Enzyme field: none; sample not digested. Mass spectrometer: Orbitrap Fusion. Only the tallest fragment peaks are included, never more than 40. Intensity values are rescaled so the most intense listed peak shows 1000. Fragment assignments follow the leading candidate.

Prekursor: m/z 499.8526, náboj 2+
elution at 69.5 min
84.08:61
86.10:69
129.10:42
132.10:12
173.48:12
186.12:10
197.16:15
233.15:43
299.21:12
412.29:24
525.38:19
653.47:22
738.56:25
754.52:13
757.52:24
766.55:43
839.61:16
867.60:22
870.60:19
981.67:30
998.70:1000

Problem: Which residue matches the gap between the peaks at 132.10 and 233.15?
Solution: Difference 101.05, in line with threonine (T) (residue mass 101.05).

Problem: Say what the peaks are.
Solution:
- 998.70: prec
- 86.10: imm. L/I
- 84.08: imm. K-NH3
- 233.15: y2
- 766.55: b7
- 738.56: a7
- 757.52: y7
- 867.60: b8
- 653.47: b6
- 870.60: y8
- 839.61: a8
- 132.10: y1
- 299.21: b3

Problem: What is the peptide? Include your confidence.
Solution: {"KIGKLIITL": "98%"}